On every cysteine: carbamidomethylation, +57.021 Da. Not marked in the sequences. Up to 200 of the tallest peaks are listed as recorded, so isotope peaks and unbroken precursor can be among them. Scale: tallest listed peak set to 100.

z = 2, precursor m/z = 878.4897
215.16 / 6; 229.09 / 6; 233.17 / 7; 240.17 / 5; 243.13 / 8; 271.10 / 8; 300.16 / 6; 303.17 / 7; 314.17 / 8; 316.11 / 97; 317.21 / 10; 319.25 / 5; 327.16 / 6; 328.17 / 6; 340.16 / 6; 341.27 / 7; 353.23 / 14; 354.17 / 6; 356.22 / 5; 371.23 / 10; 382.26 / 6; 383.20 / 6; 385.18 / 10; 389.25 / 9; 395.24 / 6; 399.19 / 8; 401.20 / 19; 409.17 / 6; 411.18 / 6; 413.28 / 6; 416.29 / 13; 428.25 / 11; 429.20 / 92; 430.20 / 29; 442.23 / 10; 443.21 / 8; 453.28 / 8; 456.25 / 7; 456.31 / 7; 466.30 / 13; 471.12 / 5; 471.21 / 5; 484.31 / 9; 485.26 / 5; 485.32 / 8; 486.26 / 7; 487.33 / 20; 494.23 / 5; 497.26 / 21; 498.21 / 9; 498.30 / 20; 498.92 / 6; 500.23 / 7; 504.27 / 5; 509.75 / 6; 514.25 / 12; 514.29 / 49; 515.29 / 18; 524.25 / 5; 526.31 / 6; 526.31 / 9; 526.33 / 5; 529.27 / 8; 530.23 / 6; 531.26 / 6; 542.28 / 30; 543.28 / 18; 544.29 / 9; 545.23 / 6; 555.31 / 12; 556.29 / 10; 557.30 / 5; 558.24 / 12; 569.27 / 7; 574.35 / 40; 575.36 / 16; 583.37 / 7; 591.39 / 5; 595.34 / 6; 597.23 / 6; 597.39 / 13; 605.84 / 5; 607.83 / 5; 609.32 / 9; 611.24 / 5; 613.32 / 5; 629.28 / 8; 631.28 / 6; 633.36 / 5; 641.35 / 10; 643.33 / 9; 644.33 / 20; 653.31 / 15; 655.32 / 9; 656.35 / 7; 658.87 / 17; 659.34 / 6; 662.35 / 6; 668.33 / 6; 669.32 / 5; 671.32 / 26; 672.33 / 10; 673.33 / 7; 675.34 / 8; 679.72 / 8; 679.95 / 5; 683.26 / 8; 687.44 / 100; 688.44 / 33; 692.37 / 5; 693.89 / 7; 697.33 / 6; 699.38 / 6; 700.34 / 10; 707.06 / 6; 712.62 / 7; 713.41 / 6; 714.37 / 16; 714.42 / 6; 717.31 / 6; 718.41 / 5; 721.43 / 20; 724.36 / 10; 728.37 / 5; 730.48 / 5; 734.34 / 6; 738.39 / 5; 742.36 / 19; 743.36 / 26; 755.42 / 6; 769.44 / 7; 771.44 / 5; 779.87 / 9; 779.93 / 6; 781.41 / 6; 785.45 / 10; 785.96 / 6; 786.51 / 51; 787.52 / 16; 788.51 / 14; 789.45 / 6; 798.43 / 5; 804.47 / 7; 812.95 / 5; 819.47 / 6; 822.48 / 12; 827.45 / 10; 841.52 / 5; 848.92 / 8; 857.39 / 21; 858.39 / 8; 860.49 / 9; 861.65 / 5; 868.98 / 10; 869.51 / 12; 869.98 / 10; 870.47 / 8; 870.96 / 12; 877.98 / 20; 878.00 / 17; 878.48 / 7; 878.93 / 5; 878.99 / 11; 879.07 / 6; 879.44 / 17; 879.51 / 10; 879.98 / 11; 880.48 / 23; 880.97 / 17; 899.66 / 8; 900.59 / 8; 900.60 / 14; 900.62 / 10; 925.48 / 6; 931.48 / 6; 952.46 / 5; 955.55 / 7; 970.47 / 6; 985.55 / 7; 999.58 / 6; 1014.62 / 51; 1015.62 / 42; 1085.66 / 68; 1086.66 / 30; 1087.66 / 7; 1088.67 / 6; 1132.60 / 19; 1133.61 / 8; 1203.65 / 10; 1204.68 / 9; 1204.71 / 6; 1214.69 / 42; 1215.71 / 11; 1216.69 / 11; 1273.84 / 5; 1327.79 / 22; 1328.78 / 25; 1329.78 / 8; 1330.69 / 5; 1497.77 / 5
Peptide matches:
- GEEILEADIVLSAVGIK (99%)
Chemical formula: C78H134N18O27 | Precursor error: -1.0 ppm | Share of listed intensity explained: 49% | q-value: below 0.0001 | Residues the ladder does not order: G1-E2, G15-K17
Explained peaks: EI internal (243.13); ADI internal (300.16); LEA internal (314.17); b3 (316.11); y3 (317.21); EIL internal (356.22); a4 (401.20); b4-H2O (411.18); y4 (416.29); b4 (429.20); b4 isotope (430.20); EEIL internal (485.26); y5 (487.33); a5 (514.29); a5 isotope (515.29); b5 (542.28); b5 isotope (543.28); b5 2nd isotope (544.29); y6 (574.35); y6 isotope (575.36); a6 (643.33); b6-H2O (653.31); b6 (671.32); b6 isotope (672.33); b6 2nd isotope (673.33); y7 (687.44); y7 isotope (688.44); a7 (714.37); b7-H2O (724.36); b7 (742.36); y15²⁺ (785.45); y8 (786.51); y8 isotope (787.52); b8 (857.39); parent-NH3²⁺ (869.98); parent²⁺ (878.48); parent²⁺ isotope (878.99); b9-H2O (952.46); b9 (970.47); y10 (1014.62); y10 isotope (1015.62); y11 (1085.66); y11 isotope (1086.66); y11 2nd isotope (1087.66); y11 3rd isotope (1088.67); y12 (1214.69); y13 (1327.79); y13 isotope (1328.78); y13 2nd isotope (1329.78)

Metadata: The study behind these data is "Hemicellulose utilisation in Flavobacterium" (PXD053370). Taxon: Flavobacterium sp. F52. Enzymatic digestion was performed using trypsin. MS used: Orbitrap Fusion.